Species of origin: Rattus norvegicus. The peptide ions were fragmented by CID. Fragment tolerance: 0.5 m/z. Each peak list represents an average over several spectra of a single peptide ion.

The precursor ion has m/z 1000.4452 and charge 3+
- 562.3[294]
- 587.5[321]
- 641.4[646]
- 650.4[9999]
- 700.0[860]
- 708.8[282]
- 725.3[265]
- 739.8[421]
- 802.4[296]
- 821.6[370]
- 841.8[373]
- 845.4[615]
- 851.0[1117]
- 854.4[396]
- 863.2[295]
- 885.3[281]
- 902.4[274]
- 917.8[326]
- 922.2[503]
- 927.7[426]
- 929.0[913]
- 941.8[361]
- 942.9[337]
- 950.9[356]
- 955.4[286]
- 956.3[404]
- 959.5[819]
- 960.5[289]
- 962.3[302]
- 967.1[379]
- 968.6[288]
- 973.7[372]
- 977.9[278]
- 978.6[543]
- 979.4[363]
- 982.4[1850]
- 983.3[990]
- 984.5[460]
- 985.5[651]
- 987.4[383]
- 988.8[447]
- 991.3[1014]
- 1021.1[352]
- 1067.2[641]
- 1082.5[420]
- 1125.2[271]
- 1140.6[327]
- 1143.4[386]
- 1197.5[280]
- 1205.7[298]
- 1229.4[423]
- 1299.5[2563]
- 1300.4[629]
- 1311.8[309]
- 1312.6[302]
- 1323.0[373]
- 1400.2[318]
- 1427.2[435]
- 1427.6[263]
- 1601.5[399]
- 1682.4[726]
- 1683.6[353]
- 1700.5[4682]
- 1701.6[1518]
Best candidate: TVTVSCEFFESQDQVPGGENPADTQDAK, 0.90
Molecular formula: C126H191N33O50S
Share of listed intensity explained: 60%
Protein match: Fetuin-B (Fetub, Q9QX79)
Location: 255-282
Stretches of unproven order: T1-V2, T3-E7, F9-E10, D13-Q14, P16-E19, P21-D23, T24-A27
Assignments: 562.3 -> y5, 650.4 -> y13^2, 700.0 -> y14^2, 821.6 -> y16^2, 845.4 -> y8, 851.0 -> b15^2, 885.3 -> y17^2, 929.0 -> y18^2, 959.5 -> y9, 960.5 -> y9+i, 1021.1 -> b19^2, 1067.2 -> y20^2, 1140.6 -> y21^2, 1143.4 -> b10, 1299.5 -> y13, 1300.4 -> y13+i, 1400.2 -> y26^2, 1427.2 -> b27^2, 1601.5 -> b14, 1700.5 -> b15, 1701.6 -> b15+i